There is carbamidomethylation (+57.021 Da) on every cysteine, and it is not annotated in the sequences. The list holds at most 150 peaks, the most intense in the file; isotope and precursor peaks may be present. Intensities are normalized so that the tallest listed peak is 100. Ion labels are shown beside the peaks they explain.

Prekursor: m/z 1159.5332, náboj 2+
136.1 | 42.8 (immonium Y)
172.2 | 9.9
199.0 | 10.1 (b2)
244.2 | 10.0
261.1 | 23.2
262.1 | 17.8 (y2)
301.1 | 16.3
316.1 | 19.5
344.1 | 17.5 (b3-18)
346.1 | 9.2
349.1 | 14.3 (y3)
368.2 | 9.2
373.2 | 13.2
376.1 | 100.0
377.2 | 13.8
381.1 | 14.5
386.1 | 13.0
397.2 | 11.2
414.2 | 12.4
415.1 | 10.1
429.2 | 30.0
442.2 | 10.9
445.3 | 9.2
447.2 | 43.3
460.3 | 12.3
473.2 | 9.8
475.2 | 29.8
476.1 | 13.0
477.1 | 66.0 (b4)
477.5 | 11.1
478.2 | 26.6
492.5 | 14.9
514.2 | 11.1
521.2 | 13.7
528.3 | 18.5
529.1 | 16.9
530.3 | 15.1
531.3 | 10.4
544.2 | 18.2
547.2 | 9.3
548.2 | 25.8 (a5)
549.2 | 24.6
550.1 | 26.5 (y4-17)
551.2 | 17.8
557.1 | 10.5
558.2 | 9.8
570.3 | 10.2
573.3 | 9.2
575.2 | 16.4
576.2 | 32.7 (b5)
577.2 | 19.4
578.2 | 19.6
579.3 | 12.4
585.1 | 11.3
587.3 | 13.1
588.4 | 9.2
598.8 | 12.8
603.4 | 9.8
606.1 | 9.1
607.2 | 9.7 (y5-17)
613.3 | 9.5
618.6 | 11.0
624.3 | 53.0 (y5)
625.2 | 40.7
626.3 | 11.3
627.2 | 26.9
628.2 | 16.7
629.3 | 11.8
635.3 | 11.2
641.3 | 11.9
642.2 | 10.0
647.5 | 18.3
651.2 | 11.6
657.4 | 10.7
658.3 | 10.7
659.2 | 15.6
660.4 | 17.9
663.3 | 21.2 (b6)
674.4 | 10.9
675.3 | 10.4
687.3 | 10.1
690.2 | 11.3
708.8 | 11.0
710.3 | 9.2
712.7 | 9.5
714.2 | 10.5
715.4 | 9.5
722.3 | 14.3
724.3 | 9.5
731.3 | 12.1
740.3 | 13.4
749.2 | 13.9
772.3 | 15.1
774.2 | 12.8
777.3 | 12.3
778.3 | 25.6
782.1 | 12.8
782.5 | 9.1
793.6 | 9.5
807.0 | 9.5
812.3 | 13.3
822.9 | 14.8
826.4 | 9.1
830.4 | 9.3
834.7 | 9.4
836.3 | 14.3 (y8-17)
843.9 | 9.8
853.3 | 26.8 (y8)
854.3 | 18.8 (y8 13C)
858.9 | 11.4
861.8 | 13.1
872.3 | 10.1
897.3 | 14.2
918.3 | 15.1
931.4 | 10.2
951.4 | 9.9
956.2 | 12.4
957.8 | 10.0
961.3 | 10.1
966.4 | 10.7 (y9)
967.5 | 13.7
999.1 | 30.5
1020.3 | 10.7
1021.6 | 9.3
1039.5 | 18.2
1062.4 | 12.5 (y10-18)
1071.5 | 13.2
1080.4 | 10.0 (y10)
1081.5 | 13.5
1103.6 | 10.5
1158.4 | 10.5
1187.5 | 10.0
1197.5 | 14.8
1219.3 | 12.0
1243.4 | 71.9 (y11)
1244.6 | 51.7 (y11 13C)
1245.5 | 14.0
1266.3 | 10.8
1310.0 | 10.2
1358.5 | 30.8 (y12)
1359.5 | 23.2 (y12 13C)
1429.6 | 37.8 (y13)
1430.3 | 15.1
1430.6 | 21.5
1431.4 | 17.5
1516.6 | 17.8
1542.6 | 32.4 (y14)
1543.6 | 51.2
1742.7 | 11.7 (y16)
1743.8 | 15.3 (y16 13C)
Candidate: TPYDVSLIADYNIGGDGW[Dioxidation]SSR
Posterior probability: 85%
PTMs: dioxidation on W18; Formula: C101H148N26O37; Theoretical neutral mass: 2317.0499 Da; Matched intensity: 28%; Cleavages seen: 14 of 20; Source protein: Nitrogenase protein alpha chain (nifD, O84929); Organism: Trichodesmium erythraeum; Order not shown by the fragments: T1-P2, Y3-D4, G14-D16, G17-W18, S20-R21

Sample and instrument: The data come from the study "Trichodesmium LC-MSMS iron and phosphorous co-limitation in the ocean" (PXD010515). Organism(s): Trichodesmium erythraeum IMS101. Proteins extracted, embedded in polyacrylamide tube gel, reduced, alkylated, trypsin digested, peptides extracted; label-free LC-MS/MS on Orbitrap Fusion. Experimental condition: strain: IMS101. Cleaved with trypsin. The instrument used was Orbitrap Fusion. Fragment masses are of low resolution, good to about 0.5 m/z.